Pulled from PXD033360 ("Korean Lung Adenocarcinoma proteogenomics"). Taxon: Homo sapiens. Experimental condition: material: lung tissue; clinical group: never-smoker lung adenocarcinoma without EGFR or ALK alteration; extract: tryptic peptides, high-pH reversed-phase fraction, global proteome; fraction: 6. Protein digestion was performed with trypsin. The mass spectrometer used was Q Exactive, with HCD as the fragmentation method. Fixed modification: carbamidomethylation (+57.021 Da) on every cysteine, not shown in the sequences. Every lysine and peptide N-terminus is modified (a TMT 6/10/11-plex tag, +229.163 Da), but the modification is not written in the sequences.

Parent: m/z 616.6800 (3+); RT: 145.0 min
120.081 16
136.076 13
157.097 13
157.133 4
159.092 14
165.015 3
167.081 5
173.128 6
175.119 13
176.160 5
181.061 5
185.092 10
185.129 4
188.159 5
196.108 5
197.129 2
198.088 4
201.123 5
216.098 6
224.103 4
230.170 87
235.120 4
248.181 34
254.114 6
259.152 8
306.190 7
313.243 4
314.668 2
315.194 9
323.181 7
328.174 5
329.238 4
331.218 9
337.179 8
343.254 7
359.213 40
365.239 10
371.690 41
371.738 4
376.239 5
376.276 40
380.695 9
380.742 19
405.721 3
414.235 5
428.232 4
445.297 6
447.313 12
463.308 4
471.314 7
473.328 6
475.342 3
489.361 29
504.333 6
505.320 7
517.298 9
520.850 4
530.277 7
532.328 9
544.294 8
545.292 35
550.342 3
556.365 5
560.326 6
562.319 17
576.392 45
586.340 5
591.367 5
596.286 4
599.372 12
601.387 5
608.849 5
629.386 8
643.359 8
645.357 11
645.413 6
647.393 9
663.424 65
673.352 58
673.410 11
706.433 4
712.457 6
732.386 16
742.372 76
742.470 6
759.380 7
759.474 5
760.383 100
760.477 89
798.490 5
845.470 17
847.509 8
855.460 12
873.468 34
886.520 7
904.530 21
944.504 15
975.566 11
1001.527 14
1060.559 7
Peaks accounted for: 760.38 = b4; 760.48 = y5; 230.17 = whole tag; 742.37 = b4-18; 663.42 = y4; 673.35 = b3; 576.39 = y3; 359.21 = b1; 545.29 = b2; 873.47 = b5; 489.36 = y2; 904.53 = y7; 380.74 = y5^2; 845.47 = a5; 732.39 = a4; 944.50 = b6; 1001.53 = b7; 159.09 = imm(W); 157.10 = int SP-28; 855.46 = b5-18; 645.36 = a3; 975.57 = y8; 185.09 = int SP; 532.33 = int SSK; 331.22 = a1; 517.30 = a2; 629.39 = int PSSK; 847.51 = y6; 886.52 = y7-18; 645.41 = y4-18; 173.13 = int SL-28; 742.47 = y5-18; 445.30 = int SK; 216.10 = int QS; 167.08 = int SP-18; 201.12 = int SL; 185.13 = int LA; 157.13 = int LA-28; 198.09 = int QS-18; 371.74 = y5-18^2
Leading candidate: EWQSLAGSPSSKL, probability 0.99
Elemental formula: C77[13C]8H136N18[15N]2O25
Matched intensity: 66%
Cleavages seen: 11 of 12
Order not shown by the fragments: K12-L13